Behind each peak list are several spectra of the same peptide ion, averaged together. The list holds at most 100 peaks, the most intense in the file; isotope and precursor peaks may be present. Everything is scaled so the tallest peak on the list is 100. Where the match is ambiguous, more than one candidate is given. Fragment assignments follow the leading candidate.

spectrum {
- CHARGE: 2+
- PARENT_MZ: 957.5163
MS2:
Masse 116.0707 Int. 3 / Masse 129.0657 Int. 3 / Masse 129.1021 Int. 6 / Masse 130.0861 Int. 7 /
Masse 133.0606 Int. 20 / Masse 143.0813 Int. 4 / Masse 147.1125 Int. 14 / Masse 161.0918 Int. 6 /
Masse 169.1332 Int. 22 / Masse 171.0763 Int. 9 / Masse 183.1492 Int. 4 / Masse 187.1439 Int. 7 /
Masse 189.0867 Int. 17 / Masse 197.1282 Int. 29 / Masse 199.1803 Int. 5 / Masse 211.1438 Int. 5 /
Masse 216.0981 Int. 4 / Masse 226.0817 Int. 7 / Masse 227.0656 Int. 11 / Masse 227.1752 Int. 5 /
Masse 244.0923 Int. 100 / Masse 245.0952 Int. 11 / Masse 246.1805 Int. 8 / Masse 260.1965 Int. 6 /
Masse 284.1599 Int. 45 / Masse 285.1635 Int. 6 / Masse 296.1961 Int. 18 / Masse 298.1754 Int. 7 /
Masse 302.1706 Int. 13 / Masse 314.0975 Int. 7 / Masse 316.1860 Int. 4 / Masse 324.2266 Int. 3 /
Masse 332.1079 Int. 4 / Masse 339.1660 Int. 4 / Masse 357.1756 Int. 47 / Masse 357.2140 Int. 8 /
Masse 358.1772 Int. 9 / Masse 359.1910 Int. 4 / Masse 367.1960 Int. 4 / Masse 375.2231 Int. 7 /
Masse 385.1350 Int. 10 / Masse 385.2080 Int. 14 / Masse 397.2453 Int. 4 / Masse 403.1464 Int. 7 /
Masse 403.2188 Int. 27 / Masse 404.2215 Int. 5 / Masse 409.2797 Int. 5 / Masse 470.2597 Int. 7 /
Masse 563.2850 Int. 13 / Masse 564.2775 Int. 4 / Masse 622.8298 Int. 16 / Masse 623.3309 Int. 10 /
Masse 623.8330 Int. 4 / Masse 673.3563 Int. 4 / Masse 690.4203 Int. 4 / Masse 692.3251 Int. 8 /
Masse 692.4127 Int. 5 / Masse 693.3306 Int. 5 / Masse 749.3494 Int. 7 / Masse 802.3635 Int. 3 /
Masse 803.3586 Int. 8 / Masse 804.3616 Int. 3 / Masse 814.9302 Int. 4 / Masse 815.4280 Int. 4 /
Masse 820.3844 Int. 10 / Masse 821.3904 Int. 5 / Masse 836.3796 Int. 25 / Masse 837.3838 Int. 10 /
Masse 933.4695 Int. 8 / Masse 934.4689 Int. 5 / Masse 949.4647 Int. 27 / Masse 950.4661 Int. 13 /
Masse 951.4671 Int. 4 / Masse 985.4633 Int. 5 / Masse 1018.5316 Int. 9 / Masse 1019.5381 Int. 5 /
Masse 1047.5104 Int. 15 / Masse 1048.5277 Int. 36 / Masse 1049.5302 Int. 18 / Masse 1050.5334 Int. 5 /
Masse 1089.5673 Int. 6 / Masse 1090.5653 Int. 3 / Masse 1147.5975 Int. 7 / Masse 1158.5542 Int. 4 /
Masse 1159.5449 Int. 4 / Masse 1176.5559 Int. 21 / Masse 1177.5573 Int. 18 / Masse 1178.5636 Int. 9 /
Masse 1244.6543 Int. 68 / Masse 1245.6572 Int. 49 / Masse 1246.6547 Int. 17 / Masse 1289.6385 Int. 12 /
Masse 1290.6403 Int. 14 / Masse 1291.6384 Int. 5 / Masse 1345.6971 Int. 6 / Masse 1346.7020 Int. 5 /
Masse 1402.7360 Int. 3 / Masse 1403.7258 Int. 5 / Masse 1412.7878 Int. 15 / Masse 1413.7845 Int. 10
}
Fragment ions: y1 = 147.1125; y2 = 260.1965; y6 = 749.3494; y7 = 836.3796; y8 = 949.4647; y9 = 1048.5277; y10 = 1147.5975; y11 = 1244.6543; y11²⁺ = 622.8298; y12 = 1345.6971; y12²⁺ = 673.3563; y1-H2O = 129.1021; y1-NH3 = 130.0861; y15-H2O²⁺ = 814.9302; internal STL-H2O = 284.1599; internal PVV = 296.1961; internal TPV = 298.1754; internal STL = 302.1706; internal TLT = 316.1860; internal K[+68.0262]ST-H2O = 367.1960; internal K[+68.0262]ST = 385.2080; internal TPVV = 397.2453; internal STLT = 403.2188; internal PVVI = 409.2797; internal STL-H2O+i = 285.1635; internal STLT+i = 404.2215; y11²⁺+i = 623.3309; y11²⁺+2i = 623.8330; y15-H2O²⁺+i = 815.4280; y7+i = 837.3838; y8+i = 950.4661; y8+2i = 951.4671; y9+i = 1049.5302; y9+2i = 1050.5334; y11+i = 1245.6572; y11+2i = 1246.6547; y12+i = 1346.7020
Peptide call: AK[+68.0262]STLTPVVISNMDEIK
Conf.: 98%
Next best: -
Matched intensity: 45% | Cleavages seen: 9 of 16 | From protein: PTS system glucose-specific EIIA component (crr, P69783) | Residues: 132-148 | Species: Escherichia coli | Order taken from the database: A1-L5, N12-E15

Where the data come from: In terms of species, the sample is from Escherichia coli. Fragmented using HCD.